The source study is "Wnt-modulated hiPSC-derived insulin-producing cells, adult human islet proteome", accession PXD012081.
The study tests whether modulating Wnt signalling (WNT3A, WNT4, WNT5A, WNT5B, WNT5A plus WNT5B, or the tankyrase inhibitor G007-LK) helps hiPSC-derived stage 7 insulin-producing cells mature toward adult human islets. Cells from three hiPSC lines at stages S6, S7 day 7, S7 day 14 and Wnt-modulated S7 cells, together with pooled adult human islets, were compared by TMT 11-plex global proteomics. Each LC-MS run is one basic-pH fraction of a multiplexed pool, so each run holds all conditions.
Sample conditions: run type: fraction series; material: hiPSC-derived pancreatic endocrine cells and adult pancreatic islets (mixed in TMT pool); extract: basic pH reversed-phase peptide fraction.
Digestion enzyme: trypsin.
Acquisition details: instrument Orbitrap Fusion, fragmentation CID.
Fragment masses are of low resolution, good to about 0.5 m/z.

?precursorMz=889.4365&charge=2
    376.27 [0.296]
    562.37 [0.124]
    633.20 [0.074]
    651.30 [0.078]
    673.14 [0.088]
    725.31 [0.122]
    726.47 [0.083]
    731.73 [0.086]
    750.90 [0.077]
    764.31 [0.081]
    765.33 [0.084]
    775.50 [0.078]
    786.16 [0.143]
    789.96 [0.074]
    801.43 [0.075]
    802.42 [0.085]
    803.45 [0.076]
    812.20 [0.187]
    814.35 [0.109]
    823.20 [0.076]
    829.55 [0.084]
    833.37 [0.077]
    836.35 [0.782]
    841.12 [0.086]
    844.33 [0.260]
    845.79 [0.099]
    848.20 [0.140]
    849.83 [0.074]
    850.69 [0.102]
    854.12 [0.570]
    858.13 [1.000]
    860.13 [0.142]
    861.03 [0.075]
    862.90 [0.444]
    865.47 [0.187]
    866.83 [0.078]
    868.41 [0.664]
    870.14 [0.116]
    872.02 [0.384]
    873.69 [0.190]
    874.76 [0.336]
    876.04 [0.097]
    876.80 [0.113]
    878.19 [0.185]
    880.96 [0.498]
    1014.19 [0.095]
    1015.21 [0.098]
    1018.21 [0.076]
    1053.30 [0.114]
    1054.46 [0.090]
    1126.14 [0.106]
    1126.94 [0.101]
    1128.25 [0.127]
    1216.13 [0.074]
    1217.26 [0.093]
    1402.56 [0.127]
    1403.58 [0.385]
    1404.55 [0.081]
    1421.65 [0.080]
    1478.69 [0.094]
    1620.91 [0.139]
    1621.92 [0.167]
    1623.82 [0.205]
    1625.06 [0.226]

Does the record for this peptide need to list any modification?
Yes, record a TMT 6/10/11-plex tag on the N-terminus, carbamidomethylation on C5, carbamidomethylation on C8 and a TMT 6/10/11-plex tag on K10.

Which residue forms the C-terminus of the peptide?
Lysine (K).

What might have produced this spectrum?
#1 (tmt)-ANFYC(cam)ELC(cam)DK(tmt): confident, 99%

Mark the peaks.
376.27 [y1]; 562.37 [b3]; 633.20 [y3-H2O]; 651.30 [y3]; 725.31 [b4]; 764.31 [y4]; 868.41 [b5-NH3]; 1053.30 [y6]; 1054.46 [y6 13C]; 1402.56 [b9]

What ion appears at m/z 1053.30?
The m/z 1053.30 peak is y6, meaning the last 6 residues (CELCDK), charge 1+.

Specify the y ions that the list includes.
y1, y3, y4 and y6.

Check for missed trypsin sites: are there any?
Count: 0.